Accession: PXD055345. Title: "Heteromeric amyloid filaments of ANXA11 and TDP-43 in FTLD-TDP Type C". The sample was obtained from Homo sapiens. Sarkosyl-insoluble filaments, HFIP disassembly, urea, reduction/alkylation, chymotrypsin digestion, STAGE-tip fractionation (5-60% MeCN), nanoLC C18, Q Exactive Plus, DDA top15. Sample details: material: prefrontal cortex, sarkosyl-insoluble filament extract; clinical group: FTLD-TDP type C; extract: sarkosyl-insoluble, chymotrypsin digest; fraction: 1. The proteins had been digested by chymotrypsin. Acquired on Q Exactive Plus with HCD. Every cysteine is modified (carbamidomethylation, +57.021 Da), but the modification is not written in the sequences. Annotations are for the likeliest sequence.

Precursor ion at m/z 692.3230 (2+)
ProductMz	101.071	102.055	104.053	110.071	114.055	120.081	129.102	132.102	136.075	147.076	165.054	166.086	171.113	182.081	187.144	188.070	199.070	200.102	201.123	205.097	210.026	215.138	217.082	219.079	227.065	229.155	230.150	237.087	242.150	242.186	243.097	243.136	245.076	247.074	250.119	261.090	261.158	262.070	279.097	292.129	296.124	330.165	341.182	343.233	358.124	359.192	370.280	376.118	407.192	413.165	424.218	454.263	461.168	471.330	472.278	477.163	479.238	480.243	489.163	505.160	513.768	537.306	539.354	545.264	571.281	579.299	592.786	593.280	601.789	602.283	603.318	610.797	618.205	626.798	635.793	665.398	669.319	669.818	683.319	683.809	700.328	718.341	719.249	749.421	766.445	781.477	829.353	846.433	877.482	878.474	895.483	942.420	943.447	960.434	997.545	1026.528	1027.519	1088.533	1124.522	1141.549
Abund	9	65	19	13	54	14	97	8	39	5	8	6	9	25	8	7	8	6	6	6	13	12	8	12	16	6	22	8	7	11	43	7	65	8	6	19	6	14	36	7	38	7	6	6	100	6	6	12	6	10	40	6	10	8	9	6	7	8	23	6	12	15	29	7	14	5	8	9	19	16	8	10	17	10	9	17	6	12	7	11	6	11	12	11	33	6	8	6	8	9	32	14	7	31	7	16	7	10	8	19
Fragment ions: 102.055 -> imm(E); 104.053 -> imm(M); 114.055 -> b(1); 136.075 -> imm(Y); 182.081 -> y(1); 217.082 -> int(ED-CO); 219.079 -> int(DM-CO); 227.065 -> int(ED-H2O); 230.150 -> int(TK); 242.186 -> int(KI); 243.097 -> b(2); 245.076 -> int(ED); 247.074 -> int(DM); 261.090 -> int(ME); 279.097 -> y(2)-NH3; 296.124 -> y(2); 341.182 -> int(ETK-H2O); 343.233 -> int(TKI); 358.124 -> b(3); 359.192 -> int(ETK); 370.280 -> int(KIK); 376.118 -> int(EDM); 407.192 -> y(3)-NH3; 424.218 -> y(3); 461.168 -> a(4); 471.330 -> int(TKIK); 472.278 -> int(ETKI); 477.163 -> int(DMET); 489.163 -> b(4); 505.160 -> int(EDME); 513.768 -> y(8)^2; 537.306 -> y(4); 571.281 -> y(9)^2; 592.786 -> b(10)-H2O^2; 593.280 -> b(10)-NH3^2; 601.789 -> b(10)^2; 618.205 -> b(5); 626.798 -> y(10)-H2O^2; 665.398 -> y(5); 683.319 -> precursor-H2O^2; 683.809 -> precursor-NH3^2; 719.249 -> b(6); 749.421 -> y(6)-NH3; 766.445 -> y(6); 877.482 -> y(7)-H2O; 895.483 -> y(7); 942.420 -> b(8)-H2O; 960.434 -> b(8); 1026.528 -> y(8); 1088.533 -> b(9); 1124.522 -> y(9)-NH3; 1141.549 -> y(9)
Best candidate: [Acetyl]-AEDMETKIKNY
Conf.: very high, 99%
Runners-up: none close
Chemical formula: C59H94N14O22S
Matched intensity: 68%
Bonds covered: 10 of 10
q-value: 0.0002
Taxon: Homo sapiens